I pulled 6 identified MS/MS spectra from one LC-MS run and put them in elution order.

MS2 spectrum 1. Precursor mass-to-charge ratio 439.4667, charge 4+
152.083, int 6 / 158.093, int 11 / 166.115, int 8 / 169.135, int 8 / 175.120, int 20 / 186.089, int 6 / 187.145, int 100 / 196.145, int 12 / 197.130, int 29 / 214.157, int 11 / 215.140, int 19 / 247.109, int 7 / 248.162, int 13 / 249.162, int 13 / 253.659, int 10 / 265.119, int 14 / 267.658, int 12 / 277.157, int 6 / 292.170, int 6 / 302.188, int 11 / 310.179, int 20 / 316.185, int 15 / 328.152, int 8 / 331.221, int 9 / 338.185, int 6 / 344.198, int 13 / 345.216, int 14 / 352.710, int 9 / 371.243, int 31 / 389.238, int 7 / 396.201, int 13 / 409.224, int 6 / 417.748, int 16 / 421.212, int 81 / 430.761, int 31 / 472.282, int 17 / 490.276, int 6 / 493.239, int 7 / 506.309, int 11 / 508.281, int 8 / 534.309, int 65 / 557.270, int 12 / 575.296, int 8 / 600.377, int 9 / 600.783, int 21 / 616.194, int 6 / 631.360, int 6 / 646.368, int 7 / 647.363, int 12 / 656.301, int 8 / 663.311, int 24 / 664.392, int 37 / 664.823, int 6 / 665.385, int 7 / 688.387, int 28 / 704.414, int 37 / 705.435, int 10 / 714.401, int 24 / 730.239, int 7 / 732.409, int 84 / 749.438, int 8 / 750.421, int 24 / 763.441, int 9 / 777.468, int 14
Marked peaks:
- 175.120: y1
- 331.221: y2
- 166.115: y2++
- 688.387: y5
- 493.239: y7++
- 557.270: y9++
- 600.783: y10++
- 664.823: y11++
- 158.093: y1-NH3
- 656.301: y11-NH3++
- 338.185: b3-H2O
- 409.224: b4-H2O
- 214.157: a2
Peptide call: QINAQSGAHC(+57.02)ELDRR, 0.90
Chemical formula: C69H115N27O25S
Precursor error: +5.6 ppm
Probably co-isolated: TLRYPTK [z=2] - b2 215.140, y2 248.162, y3 345.216, b3 371.243, y4 508.281, b4 534.309, b5 631.360, b6 732.409, y6 777.468

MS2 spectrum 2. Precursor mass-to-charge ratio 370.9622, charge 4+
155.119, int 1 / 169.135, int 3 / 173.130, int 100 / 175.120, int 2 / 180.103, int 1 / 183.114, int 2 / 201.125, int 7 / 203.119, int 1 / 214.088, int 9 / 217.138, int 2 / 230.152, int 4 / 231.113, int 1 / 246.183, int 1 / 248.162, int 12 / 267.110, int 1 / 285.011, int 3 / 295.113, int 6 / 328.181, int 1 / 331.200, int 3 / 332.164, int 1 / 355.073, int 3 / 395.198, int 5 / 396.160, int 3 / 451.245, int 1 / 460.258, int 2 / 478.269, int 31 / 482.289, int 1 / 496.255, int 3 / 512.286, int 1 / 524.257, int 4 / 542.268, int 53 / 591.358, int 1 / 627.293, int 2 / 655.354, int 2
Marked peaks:
- 246.183: y2
- 512.286: y4
- 482.289: y8++
Peptide call: IM(+15.99)EKPQLLHEVK, 0.90
Chemical formula: C66H113N17O19S
Precursor error: +5.2 ppm

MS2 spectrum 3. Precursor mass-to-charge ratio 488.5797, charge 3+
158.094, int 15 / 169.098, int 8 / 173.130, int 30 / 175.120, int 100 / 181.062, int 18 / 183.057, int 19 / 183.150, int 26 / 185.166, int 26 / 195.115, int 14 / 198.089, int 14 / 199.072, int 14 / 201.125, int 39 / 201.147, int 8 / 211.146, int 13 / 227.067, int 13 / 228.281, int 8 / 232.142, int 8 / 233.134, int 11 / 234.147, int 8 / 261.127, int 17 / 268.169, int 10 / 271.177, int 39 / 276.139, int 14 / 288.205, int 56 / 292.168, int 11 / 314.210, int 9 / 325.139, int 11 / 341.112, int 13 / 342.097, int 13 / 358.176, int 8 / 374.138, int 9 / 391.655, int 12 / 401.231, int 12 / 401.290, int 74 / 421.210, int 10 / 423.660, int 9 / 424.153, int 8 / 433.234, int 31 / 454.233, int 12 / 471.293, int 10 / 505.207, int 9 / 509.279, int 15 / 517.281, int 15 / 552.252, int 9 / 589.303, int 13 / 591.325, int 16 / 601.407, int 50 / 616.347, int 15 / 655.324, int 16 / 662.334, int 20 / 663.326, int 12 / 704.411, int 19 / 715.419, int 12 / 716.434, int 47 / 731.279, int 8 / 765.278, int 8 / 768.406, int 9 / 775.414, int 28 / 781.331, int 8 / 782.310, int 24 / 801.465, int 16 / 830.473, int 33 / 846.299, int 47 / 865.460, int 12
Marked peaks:
- 175.120: y1
- 288.205: y2
- 401.290: y3
- 201.147: y3++
- 601.407: y5
- 716.434: y6
- 830.473: y7
- 158.094: y1-NH3
- 271.177: y2-NH3
- 471.293: y4-NH3
- 227.067: b2-NH3
- 341.112: b3-H2O
- 342.097: b3-NH3
- 846.299: b7-NH3
- 173.130: internal LS-CO
- 201.125: internal LS
- 276.139: internal M(+15.99)K
- 314.210: internal LSL
- 358.176: internal KND
- 505.207: internal DM(+15.99)KN
Peptide call: QDDM(+15.99)KNDLSLLR, 0.99
Chemical formula: C59H102N18O23S
Precursor error: +5.9 ppm

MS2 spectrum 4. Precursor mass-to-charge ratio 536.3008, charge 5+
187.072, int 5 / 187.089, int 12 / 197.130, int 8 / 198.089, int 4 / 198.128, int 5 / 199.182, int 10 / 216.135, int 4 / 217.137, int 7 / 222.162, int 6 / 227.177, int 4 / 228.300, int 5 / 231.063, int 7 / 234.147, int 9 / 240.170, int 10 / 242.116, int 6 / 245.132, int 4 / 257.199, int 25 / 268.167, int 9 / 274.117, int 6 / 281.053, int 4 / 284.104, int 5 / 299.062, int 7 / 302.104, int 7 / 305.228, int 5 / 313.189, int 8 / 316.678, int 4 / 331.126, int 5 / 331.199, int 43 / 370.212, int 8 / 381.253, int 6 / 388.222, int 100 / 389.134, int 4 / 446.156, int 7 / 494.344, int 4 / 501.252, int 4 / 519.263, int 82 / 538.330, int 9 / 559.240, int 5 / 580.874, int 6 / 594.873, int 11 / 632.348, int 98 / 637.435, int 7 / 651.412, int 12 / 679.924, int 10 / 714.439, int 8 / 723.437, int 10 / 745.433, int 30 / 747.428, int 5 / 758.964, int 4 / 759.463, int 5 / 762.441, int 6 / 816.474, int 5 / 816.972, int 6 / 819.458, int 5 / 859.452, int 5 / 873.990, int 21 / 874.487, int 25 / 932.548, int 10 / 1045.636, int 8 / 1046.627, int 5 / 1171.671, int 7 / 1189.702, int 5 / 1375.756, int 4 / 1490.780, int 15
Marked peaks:
- 234.147: y2
- 331.199: y3
- 388.222: y4
- 519.263: y5
- 632.348: y6
- 316.678: y6++
- 745.433: y7
- 257.199: b2
- 538.330: b10++
- 594.873: b11++
- 651.412: b12++
- 679.924: b13++
- 723.437: b14++
- 758.964: b15++
- 816.474: b16++
- 873.990: b17++
- 216.135: y2-H2O
- 313.189: y3-H2O
- 370.212: y4-H2O
- 501.252: y5-H2O
- 240.170: b2-NH3
- 714.439: b14-H2O++
- 187.072: internal AD
- 197.130: internal PV
- 199.182: internal LL-CO
- 217.137: internal LM-CO
- 227.177: internal LL
- 231.063: internal DD
- 242.116: internal GPS
- 245.132: internal LM
- 268.167: internal PVA
- 331.126: internal GSAD
- 381.253: internal PVAL
- 389.134: internal SADD
- 759.463: b15++ 13C
- 816.972: b16++ 13C
- 874.487: b17++ 13C
Peptide call: KKPVALLMHGLLGSADDWLLMGPSK, 0.99
Chemical formula: C122H201N31O32S2
Precursor error: +6.7 ppm
Protein match: Egg-specific protein (693022, Q17219)
Organism: Bombyx mori

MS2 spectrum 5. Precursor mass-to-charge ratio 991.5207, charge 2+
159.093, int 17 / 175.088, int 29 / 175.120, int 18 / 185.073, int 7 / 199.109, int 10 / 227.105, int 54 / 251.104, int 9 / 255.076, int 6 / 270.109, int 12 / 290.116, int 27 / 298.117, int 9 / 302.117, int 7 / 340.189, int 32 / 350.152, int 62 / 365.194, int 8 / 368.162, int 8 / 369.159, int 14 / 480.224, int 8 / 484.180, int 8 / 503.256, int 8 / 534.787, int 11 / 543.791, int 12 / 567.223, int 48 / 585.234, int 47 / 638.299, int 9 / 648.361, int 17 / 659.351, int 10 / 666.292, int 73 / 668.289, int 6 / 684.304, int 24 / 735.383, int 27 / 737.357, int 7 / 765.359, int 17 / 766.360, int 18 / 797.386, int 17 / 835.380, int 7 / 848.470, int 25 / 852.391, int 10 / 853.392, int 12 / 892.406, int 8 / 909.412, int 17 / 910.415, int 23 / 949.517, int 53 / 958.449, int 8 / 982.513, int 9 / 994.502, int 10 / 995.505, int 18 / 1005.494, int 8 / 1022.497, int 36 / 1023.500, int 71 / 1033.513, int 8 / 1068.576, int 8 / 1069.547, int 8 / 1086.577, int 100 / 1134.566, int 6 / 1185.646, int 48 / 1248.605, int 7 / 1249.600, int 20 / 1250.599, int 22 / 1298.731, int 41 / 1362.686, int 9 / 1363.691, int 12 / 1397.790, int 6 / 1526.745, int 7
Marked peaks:
- 175.120: y1
- 735.383: y6
- 848.470: y7
- 949.517: y8
- 1086.577: y9
- 543.791: y9++
- 1185.646: y10
- 1298.731: y11
- 1397.790: y12
- 298.117: b2
- 369.159: b3
- 585.234: b5
- 684.304: b6
- 797.386: b7
- 1033.513: b9
- 1134.566: b10
- 1069.547: y9-NH3
- 534.787: y9-H2O++
- 567.223: b5-H2O
- 666.292: b6-H2O
- 982.513: p-H2O++
- 159.093: Imm-W
Peptide call: (-17.03)-QWADTVLVHTLSPNVYR, 0.99
Chemical formula: C91H136N24O26
Precursor error: +10.6 ppm
Protein match: Glutaredoxin domain-containing protein (A0A8R2GBD8)
Organism: Bombyx mori

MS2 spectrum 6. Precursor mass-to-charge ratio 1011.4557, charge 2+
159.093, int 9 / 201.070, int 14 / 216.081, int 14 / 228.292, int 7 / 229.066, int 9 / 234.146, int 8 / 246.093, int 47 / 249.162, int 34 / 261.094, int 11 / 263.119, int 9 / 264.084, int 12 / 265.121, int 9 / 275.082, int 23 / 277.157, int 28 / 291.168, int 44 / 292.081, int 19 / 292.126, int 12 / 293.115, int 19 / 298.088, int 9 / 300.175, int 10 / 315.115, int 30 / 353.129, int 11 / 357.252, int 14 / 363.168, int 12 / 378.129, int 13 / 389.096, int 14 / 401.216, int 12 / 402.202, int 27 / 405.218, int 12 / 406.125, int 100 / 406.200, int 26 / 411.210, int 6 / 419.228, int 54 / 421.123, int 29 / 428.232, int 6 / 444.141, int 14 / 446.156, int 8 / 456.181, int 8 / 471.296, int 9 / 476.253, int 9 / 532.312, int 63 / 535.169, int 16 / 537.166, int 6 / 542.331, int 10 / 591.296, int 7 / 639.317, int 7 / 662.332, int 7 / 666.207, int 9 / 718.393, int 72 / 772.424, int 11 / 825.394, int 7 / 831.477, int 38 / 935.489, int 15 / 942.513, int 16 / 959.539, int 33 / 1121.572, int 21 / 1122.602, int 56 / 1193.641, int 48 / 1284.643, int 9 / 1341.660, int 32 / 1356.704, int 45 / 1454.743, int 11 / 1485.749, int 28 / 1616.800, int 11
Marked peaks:
- 234.146: y2
- 291.168: y3
- 419.228: y4
- 532.312: y5
- 718.393: y6
- 831.477: y7
- 959.539: y8
- 1122.602: y9
- 1193.641: y10
- 1356.704: y11
- 1485.749: y12
- 1616.800: y13
- 246.093: b2
- 406.125: b3
- 537.166: b4
- 666.207: b5
- 401.216: y4-H2O
- 402.202: y4-NH3
- 942.513: y8-NH3
- 229.066: b2-NH3
- 389.096: b3-NH3
- 378.129: a3
- 261.094: internal ME
- 264.084: internal C(+57.02)M-CO
- 265.121: internal EY-CO
- 275.082: internal NC(+57.02)
- 292.081: internal C(+57.02)M
- 293.115: internal EY
- 300.175: internal LW
- 363.168: internal AYQ
- 405.218: internal YQL
- 421.123: internal C(+57.02)ME
- 428.232: internal QLW
- 476.253: internal AYQL
- 535.169: internal NC(+57.02)ME
- 591.296: internal YQLW
- 159.093: Imm-W
Peptide call: MNC(+57.02)MEYAYQLWLQGSK, 0.99
Chemical formula: C89H132N22O26S3
Precursor error: +6.1 ppm
Probably co-isolated: LYEYLGYWYTEANPLK [z=2] - b2 277.157, y3 357.252, b3 406.200, y4 471.296, y5 542.331, y7 772.424, y8 935.489, y9 1121.572, y10 1284.643, y11 1341.660, y12 1454.743

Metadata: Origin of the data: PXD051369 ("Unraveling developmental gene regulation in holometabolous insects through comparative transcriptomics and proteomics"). Source species: Bombyx mori. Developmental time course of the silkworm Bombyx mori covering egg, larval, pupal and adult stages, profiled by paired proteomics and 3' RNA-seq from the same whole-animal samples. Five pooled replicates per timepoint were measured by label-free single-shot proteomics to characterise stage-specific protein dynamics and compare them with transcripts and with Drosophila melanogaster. Protease: trypsin. Setup: Orbitrap Exploris 480, HCD.